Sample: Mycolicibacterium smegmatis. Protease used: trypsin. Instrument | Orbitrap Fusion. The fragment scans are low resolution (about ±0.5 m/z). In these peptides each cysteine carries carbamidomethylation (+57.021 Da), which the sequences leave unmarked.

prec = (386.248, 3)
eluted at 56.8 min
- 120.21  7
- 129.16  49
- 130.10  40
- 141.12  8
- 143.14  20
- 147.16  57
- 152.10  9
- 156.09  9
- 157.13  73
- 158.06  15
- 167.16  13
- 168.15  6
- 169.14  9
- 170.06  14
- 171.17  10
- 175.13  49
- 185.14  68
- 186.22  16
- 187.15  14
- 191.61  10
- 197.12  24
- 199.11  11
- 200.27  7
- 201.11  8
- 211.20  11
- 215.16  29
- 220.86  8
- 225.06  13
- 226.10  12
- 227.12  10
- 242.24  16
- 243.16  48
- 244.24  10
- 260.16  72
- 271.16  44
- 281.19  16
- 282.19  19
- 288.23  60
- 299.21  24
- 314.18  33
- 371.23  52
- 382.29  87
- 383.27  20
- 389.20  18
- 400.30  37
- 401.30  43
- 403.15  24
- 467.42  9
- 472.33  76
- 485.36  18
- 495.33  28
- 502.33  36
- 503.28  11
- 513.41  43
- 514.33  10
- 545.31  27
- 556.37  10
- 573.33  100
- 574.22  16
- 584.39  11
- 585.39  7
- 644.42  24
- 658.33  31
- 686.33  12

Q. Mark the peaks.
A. 147.16 is y1+ +K; 260.16 is y2+ +L; 389.20 is y3+ +E; 502.33 is y4+ +L; 573.33 is y5+ +A; 644.42 is y6+ +A; 299.21 is b3+ +KGL; 400.30 is b4+ +T; 201.11 is b4++; 513.41 is b5+ +L; 584.39 is b6+ +A; 129.16 is y1-H2O+; 242.24 is y2-H2O+; 169.14 is b2-NH3+; 281.19 is b3-H2O+; 282.19 is b3-NH3+; 382.29 is b4-H2O+; 495.33 is b5-H2O+; 271.16 is a3+; 503.28 is y4+ isotope; 514.33 is b5+ isotope; 574.22 is y5+ isotope

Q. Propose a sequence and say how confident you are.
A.
#1 KGLTLAALELK (prob. 99%)

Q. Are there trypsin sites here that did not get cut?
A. 1, after K1.